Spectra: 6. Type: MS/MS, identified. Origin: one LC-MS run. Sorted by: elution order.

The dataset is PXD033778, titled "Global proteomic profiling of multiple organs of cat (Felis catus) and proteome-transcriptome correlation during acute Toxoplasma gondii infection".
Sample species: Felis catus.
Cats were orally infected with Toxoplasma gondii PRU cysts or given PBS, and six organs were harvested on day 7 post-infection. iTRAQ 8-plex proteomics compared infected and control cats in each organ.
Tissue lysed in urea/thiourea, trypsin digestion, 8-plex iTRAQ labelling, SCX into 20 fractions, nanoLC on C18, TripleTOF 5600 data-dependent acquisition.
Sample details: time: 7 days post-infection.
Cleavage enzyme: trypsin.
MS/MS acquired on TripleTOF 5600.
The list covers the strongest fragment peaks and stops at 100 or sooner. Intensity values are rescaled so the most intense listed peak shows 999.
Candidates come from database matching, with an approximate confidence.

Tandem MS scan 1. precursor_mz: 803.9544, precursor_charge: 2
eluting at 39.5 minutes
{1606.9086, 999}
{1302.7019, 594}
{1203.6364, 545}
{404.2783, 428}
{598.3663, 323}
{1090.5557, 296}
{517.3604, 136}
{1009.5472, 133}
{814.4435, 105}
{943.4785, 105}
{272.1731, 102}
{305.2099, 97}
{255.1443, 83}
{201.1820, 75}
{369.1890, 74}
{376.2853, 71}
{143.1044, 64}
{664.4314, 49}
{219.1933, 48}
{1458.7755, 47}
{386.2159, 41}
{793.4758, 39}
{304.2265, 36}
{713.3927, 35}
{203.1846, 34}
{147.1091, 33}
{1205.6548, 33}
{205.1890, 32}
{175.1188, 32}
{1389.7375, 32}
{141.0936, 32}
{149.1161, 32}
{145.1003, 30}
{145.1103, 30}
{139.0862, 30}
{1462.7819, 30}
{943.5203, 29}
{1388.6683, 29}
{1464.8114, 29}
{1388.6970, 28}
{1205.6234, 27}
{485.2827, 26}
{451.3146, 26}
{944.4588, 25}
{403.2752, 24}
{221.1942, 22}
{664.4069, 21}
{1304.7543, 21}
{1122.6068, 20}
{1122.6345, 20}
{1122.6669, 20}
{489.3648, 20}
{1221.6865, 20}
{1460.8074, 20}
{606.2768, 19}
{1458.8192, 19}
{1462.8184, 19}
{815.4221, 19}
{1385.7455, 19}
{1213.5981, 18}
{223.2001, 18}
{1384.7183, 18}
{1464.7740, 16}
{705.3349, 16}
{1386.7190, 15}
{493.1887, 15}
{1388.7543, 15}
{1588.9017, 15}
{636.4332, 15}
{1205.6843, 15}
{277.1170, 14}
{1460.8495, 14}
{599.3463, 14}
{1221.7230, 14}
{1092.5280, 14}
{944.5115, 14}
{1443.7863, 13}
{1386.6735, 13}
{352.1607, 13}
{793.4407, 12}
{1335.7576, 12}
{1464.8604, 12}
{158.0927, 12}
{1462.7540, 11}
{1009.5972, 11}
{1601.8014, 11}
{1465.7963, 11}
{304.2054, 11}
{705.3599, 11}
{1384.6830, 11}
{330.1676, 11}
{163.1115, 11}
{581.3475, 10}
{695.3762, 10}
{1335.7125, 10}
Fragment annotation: 175.1188 y1+ +R | 272.1731 y2+ +P | 386.2159 y3+ +N | 485.2827 y4+ +V | 598.3663 y5+ +L | 713.3927 y6+ +D | 814.4435 y7+ +T | 943.4785 y8+ +E | 1090.5557 y9+ +F | 1203.6364 y10+ +L | 404.2783 b1+ +[iTRAQ8plex]-V | 517.3604 b2+ +L | 664.4314 b3+ +F | 793.4758 b4+ +E | 1009.5472 b6+ +TD | 1122.6345 b7+ +L | 1221.6865 b8+ +V | 1335.7576 b9+ +N | 158.0927 y1-NH3+ | 255.1443 y2-NH3+ | 369.1890 y3-NH3+ | 581.3475 y5-NH3+ | 695.3762 y6-H2O+ | 376.2853 a1+ | 489.3648 a2+ | 636.4332 a3+ | 1606.9086 precursor+ | 277.1170 internal FE | 330.1676 internal TDL | 493.1887 internal FETD | 305.2099 cleaved tag
Shortlist:
#1 [iTRAQ8plex]-VLFETDLVNPR (99%)
Modified residues: an iTRAQ 8-plex tag on the N-terminus; Molecular formula: C66[13C]7H119N18[15N]O21; Precursor mass error: -5.6 ppm; Protein match: Nidogen 1 (NID1, A0ABI7YTU5); Taxon: Felis catus; Order taken from the database: none

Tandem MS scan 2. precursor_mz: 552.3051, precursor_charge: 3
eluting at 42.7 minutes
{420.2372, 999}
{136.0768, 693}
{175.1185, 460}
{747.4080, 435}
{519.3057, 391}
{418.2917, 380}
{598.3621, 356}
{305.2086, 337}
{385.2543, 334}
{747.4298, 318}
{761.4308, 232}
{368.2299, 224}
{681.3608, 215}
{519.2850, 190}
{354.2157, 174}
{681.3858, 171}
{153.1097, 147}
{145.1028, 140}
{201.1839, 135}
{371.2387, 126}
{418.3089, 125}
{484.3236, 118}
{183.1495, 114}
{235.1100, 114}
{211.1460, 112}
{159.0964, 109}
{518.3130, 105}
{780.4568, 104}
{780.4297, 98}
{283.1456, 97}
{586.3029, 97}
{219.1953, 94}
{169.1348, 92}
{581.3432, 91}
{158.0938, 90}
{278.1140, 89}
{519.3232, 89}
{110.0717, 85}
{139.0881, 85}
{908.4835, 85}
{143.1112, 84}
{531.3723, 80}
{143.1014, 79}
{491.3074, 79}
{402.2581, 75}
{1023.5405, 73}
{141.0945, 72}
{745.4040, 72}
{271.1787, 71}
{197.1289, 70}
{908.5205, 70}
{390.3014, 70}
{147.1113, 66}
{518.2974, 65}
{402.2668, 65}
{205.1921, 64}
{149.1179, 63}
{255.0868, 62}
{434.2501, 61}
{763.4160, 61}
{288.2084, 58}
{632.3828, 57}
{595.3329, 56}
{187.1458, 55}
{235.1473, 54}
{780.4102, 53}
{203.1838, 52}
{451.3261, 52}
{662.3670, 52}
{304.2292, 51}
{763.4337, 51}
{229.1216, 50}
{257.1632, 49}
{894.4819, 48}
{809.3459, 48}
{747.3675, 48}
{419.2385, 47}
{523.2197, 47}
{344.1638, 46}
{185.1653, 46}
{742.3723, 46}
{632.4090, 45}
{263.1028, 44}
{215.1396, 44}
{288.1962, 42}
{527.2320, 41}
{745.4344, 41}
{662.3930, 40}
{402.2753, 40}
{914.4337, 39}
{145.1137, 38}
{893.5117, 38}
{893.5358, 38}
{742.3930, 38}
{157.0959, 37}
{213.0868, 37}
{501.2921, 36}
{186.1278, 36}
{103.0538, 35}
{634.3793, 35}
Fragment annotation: 175.1185 y1+ +R | 288.2084 y2+ +I | 385.2543 y3+ +P | 484.3236 y4+ +V | 598.3621 y5+ +N | 761.4308 y6+ +Y | 908.4835 y7+ +F | 1023.5405 y8+ +D | 420.2372 b1+ +[iTRAQ8plex]-D | 519.3057 b2+ +V | 632.3828 b3+ +L | 747.4298 b4+ +D | 894.4819 b5+ +F | 158.0938 y1-NH3+ | 271.1787 y2-NH3+ | 368.2299 y3-NH3+ | 581.3432 y5-NH3+ | 501.2921 b2-H2O+ | 491.3074 a2+ | 169.1348 internal VP-CO | 197.1289 internal VP | 263.1028 internal DF | 278.1140 internal YN | 136.0768 immonium Y
Shortlist:
#1 [iTRAQ8plex]-DVLDFYNVPIR (99%)
Modified residues: an iTRAQ 8-plex tag on the N-terminus; Molecular formula: C70[13C]7H119N18[15N]O21; Precursor mass error: -5.9 ppm; Protein match: Large ribosomal subunit protein mL50 (MRPL50, A0ABI7WNI5); Taxon: Felis catus; Order taken from the database: none

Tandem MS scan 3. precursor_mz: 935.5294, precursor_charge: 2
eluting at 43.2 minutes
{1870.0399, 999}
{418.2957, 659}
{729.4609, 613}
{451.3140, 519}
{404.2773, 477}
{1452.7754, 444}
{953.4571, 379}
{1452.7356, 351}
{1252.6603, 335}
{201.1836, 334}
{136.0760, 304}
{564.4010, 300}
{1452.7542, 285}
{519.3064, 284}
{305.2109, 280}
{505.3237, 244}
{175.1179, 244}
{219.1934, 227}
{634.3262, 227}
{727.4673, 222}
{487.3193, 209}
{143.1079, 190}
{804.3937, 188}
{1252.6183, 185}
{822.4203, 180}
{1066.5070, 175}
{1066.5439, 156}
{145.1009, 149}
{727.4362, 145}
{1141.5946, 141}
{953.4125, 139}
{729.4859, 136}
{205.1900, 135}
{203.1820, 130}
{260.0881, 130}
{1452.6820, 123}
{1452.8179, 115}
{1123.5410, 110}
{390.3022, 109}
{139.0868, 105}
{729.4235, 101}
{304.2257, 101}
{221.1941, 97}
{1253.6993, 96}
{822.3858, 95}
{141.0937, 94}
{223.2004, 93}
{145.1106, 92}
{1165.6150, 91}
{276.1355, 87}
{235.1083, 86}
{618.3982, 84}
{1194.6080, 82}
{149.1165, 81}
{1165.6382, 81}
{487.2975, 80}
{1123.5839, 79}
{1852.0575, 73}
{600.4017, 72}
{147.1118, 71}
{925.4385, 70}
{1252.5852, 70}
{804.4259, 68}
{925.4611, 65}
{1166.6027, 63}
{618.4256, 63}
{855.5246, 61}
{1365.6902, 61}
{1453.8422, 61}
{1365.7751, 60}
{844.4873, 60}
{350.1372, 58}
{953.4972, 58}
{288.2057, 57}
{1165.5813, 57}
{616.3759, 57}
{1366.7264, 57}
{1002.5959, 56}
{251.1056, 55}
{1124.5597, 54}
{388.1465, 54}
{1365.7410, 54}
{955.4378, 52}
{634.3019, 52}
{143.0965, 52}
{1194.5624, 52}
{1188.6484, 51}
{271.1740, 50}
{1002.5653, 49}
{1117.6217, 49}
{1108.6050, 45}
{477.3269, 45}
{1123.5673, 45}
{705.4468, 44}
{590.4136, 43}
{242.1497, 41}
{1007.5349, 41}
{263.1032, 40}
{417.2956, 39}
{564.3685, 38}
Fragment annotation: 175.1179 y1+ +R | 288.2057 y2+ +L | 616.3759 y5+ +QTV | 729.4609 y6+ +L | 844.4873 y7+ +D | 1007.5349 y8+ +Y | 1108.6050 y9+ +T | 1165.6150 y10+ +G | 1252.6603 y11+ +S | 1365.7410 y12+ +I | 1452.7754 y13+ +S | 418.2957 b1+ +[iTRAQ8plex]-L | 505.3237 b2+ +S | 705.4468 b4+ +IS | 1141.5946 b8+ | 271.1740 y2-NH3+ | 487.3193 b2-H2O+ | 600.4017 b3-H2O+ | 1123.5839 b8-H2O+ | 390.3022 a1+ | 477.3269 a2+ | 590.4136 a3+ | 136.0760 immonium Y | 305.2109 cleaved tag
Shortlist:
#1 [iTRAQ8plex]-LSISGTYDLQTVLR (99%)
Modified residues: an iTRAQ 8-plex tag on the N-terminus; Molecular formula: C76[13C]7H140N21[15N]O26; Precursor mass error: -3.8 ppm; Protein match: Serpin domain-containing protein (SERPINA4, A0ABI7Y024); Taxon: Felis catus; Order taken from the database: Q10-V12

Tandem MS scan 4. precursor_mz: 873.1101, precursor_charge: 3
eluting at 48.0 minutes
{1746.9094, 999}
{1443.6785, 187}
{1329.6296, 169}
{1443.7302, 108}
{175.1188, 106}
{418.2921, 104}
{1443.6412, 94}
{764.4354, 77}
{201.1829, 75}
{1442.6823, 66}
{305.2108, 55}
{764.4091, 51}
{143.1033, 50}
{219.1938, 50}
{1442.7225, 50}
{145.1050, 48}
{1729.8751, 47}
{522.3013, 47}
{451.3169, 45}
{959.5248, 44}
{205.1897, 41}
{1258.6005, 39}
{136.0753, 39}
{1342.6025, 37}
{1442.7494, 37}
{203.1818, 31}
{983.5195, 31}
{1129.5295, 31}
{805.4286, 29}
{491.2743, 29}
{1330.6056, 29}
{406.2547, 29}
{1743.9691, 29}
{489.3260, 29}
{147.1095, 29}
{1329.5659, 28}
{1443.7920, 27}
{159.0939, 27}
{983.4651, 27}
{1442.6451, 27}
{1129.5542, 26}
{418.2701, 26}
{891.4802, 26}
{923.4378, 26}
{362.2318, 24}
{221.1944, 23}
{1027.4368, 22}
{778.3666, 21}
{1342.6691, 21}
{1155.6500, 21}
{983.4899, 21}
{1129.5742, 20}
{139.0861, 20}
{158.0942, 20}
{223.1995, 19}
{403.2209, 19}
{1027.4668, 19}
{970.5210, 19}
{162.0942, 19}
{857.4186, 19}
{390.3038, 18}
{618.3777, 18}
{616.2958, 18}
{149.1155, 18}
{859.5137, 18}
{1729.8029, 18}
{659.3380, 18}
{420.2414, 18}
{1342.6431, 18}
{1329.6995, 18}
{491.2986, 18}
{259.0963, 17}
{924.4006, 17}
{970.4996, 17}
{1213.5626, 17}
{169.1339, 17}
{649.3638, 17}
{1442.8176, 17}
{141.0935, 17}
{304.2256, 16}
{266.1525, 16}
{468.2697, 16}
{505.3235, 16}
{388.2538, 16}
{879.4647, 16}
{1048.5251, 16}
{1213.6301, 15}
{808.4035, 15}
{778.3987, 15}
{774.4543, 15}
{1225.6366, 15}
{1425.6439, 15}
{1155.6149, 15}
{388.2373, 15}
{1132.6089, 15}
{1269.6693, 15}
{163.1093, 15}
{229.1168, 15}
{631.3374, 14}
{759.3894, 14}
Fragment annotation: 175.1188 y1+ +R | 631.3374 y5+ | 759.3894 y6+ +Q | 959.5248 y8+ +SL | 1155.6500 y10+ +PV | 1269.6693 y11+ +N | 491.2986 b1+ +[iTRAQ8plex]-W | 805.4286 b3+ +WQ | 158.0942 y1-NH3+ | 649.3638 a2+ | 159.0939 immonium W | 305.2108 cleaved tag
Shortlist:
#1 [iTRAQ8plex]-WWQSQNDVNPVSLQLDLDR (90%)
Modified residues: an iTRAQ 8-plex tag on the N-terminus; Molecular formula: C109[13C]7H177N32[15N]O36; Precursor mass error: -5.9 ppm; Protein match: Laminin subunit beta 3 (LAMB3, A0ABI7W7U6); Taxon: Felis catus; Order taken from the database: W2-Q3, S4-V8, P10-V11, S12-L13, L15-D18

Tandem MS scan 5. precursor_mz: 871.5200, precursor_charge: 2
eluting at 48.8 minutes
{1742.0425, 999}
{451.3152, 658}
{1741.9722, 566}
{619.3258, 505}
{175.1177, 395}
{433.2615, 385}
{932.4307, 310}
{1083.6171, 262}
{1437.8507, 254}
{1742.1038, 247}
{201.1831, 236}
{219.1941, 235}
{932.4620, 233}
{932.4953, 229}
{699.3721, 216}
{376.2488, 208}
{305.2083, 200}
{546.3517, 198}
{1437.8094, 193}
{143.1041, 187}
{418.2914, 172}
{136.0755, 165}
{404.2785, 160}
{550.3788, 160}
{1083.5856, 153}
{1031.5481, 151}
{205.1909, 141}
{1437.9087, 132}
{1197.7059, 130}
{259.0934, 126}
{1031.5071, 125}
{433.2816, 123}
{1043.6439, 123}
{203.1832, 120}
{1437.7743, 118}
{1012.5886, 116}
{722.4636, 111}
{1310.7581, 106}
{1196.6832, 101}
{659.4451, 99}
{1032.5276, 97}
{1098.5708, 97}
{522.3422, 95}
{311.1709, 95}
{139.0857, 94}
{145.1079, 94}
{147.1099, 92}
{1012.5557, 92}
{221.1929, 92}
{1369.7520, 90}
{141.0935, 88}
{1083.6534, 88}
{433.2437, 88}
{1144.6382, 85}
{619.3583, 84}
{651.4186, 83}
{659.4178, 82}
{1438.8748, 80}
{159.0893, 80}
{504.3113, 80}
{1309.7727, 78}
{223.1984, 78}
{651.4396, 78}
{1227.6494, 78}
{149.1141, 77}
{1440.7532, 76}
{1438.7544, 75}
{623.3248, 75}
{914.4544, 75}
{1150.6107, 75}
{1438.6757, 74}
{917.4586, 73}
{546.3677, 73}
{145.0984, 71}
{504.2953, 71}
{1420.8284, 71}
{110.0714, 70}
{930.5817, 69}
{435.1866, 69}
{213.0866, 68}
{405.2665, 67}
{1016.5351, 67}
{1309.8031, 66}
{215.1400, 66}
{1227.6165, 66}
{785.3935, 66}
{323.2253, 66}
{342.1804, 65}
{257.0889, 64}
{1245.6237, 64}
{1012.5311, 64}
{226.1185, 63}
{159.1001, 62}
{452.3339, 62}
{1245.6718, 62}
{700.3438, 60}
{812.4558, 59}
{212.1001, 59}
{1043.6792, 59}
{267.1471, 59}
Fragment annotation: 175.1177 y1+ +R | 699.3721 y6+ | 812.4558 y7+ +I | 1012.5886 y9+ +SL | 1083.6171 y10+ +A | 1196.6832 y11+ +I | 1309.7727 y12+ +L | 433.2615 b1+ +[iTRAQ8plex]-Q | 546.3517 b2+ +L | 659.4451 b3+ +I | 930.5817 b6+ +ASL | 1043.6792 b7+ +I | 405.2665 a1+ | 1742.0425 precursor+ | 305.2083 cleaved tag
Shortlist:
#1 [iTRAQ8plex]-QLIASLIPNVVDR (90%)
Modified residues: an iTRAQ 8-plex tag on the N-terminus; Molecular formula: C71[13C]7H136N21[15N]O22; Precursor mass error: -8.6 ppm; Protein match: Neutral ceramidase (ASAH2, A0ABI7WCU4); Taxon: Felis catus; Order taken from the database: S5-L6, P8-D12

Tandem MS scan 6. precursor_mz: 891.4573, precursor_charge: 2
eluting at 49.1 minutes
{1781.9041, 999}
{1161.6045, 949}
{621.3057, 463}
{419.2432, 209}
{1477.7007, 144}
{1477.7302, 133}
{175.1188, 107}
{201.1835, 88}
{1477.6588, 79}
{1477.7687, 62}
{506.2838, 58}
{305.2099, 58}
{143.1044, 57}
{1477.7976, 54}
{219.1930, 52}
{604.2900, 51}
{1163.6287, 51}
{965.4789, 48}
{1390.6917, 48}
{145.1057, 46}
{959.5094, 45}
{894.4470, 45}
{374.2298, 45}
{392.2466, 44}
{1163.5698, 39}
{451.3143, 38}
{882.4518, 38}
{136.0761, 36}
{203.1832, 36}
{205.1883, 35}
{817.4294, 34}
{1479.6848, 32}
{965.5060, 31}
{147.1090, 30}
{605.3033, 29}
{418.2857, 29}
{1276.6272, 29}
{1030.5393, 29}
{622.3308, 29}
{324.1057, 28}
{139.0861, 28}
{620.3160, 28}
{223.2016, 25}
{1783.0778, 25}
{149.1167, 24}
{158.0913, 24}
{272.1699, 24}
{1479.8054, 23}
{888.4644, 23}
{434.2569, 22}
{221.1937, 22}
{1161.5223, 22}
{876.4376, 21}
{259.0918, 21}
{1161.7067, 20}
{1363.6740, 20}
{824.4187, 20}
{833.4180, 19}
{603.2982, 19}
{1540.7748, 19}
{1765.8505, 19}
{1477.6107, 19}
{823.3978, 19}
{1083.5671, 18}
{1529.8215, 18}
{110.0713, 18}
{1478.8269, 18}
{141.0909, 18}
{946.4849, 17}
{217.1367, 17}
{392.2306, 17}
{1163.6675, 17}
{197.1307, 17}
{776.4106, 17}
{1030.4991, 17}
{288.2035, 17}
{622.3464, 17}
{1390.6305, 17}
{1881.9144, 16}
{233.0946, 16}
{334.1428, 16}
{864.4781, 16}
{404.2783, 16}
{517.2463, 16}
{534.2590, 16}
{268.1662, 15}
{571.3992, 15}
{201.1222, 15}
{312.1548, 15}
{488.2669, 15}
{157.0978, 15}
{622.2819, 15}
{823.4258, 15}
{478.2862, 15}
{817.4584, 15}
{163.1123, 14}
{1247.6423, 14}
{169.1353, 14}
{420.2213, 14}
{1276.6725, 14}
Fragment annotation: 175.1188 y1+ +R | 288.2035 y2+ +L | 419.2432 y3+ +M | 605.3033 y5+ +AD | 823.4258 y7+ +AF | 894.4470 y8+ +A | 965.4789 y9+ +A | 1161.6045 y11+ +PV | 1276.6272 y12+ +D | 1390.6917 y13+ +N | 392.2466 b1+ +[iTRAQ8plex]-S | 506.2838 b2+ +N | 621.3057 b3+ +D | 817.4294 b5+ +PV | 888.4644 b6+ +A | 959.5094 b7+ +A | 1030.5393 b8+ +A | 1363.6740 b11+ +FAD | 158.0913 y1-NH3+ | 517.2463 y4-NH3+ | 876.4376 y8-H2O+ | 603.2982 b3-H2O+ | 604.2900 b3-NH3+ | 1477.7007 b12-NH3+ | 478.2862 a2+ | 882.4518 precursor-H2O++ | 1781.9041 precursor+ | 268.1662 internal PVA | 312.1548 internal DPV | 305.2099 cleaved tag
Shortlist:
#1 [iTRAQ8plex]-SNDPVAAAFADMLR (99%)
Modified residues: an iTRAQ 8-plex tag on the N-terminus; Molecular formula: C70[13C]7H124N21[15N]O24S; Precursor mass error: -4.7 ppm; Protein match: Tropomodulin 3 (TMOD3, A0ABI7ZNA3); Taxon: Felis catus; Order taken from the database: P4-V5, A10-D11